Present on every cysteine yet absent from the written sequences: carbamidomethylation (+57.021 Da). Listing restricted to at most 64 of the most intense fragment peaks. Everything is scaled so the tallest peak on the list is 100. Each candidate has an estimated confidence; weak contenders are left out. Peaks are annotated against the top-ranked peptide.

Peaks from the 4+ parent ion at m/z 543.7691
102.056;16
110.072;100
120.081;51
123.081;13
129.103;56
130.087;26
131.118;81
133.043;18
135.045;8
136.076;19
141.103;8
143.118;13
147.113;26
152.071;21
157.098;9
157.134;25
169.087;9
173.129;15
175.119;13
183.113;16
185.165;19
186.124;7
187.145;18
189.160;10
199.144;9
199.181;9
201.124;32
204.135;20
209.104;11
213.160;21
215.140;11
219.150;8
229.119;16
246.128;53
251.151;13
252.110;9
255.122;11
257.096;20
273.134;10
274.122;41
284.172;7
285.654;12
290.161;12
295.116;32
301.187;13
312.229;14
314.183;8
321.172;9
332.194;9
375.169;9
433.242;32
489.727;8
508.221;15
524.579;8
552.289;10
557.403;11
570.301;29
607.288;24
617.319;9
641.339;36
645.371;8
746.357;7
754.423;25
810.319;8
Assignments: 110.072 imm(H), 129.103 y(1)-H2O, 246.128 a(2), 274.122 b(2), 641.339 y(6), 433.242 y(4), 570.301 y(5), 130.087 y(1)-NH3, 147.113 y(1), 754.423 y(7), 204.135 y(2), 136.076 imm(Y), 133.043 imm(C(cam)), 102.056 imm(E), 285.654 y(5)++, 552.289 y(5)-H2O, 321.172 y(6)++, 332.194 y(3), 375.169 internal-CLT, 524.579 y(14)+++, 314.183 y(3)-H2O, 186.124 y(2)-H2O
Sequence: LCLTLH[+15.9949]NNEGSYLAHTQGK
Estimated confidence: moderate
Lower-ranked matches: none in contention
Measured neutral mass: 2171.047 Da

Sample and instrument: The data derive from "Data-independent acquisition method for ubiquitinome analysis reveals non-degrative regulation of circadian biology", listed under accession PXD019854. Sample organism: Homo sapiens. The study develops a data-independent acquisition workflow for antibody-enriched diGly (ubiquitin remnant) peptides and applies it to TNF signaling and the circadian ubiquitinome in human cell lines. Recorded for this sample: strain: U2OS; material: cells; treatment: MG132 (proteasome inhibitor); dose: 10 µM; time: 4 h; medium: DMEM with 10% fetal bovine serum; extract: diGly (K-ε-GG) antibody enrichment; fraction: pool P2. Protease used: trypsin. The instrument was Q Exactive, and the fragmentation method was HCD.